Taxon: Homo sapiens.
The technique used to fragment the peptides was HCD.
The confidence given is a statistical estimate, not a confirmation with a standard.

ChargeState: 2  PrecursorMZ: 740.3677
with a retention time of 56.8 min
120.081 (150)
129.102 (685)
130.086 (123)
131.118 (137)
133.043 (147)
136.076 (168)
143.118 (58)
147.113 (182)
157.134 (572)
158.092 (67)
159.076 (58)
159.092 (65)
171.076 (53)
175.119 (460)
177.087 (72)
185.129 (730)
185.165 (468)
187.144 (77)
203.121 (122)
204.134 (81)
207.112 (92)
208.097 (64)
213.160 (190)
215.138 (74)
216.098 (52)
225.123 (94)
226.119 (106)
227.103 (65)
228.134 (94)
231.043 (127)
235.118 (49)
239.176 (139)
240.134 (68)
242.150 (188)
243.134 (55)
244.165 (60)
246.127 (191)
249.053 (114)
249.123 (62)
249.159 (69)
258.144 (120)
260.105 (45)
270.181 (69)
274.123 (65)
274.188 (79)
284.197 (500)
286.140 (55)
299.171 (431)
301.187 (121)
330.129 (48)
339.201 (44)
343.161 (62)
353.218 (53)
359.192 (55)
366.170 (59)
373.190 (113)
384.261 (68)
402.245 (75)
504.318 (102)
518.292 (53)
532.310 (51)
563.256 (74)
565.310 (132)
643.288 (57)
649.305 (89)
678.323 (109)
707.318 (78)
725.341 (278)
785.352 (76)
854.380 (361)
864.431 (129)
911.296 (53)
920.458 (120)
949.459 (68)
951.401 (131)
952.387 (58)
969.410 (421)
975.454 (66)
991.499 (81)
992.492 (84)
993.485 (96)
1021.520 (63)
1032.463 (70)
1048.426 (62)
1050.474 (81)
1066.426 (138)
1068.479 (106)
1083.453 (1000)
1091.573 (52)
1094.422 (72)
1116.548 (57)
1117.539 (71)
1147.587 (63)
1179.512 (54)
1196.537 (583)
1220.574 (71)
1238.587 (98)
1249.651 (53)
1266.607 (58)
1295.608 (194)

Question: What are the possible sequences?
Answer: ALVINDEC(cam)YQVR, 99%

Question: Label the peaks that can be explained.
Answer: 175.12: y1 | 274.19: y2 | 402.25: y3 | 565.31: y4 | 725.34: y5 | 854.38: y6 | 969.41: y7 | 1083.45: y8 | 1196.54: y9 | 1295.61: y10 | 185.13: b2 | 284.20: b3 | 158.09: y1-NH3 | 951.40: y7-H2O | 952.39: y7-NH3 | 1066.43: y8-NH3 | 1179.51: y9-NH3 | 157.13: a2 | 185.17: internal LV-CO | 213.16: internal LV | 228.13: internal IN | 343.16: internal IND | 133.04: Imm-C(cam) | 136.08: Imm-Y

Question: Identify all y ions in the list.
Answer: y1, y2, y3, y4, y5, y6, y7, y8, y9 and y10.

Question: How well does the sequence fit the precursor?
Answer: Theoretical m/z 740.3667; mass error +1.4 ppm.

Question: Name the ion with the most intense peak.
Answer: The peak at m/z 1083.453 is assigned to y8, which represents the last 8 residues (NDECYQVR), charge 1+.

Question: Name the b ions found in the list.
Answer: b2 and b3.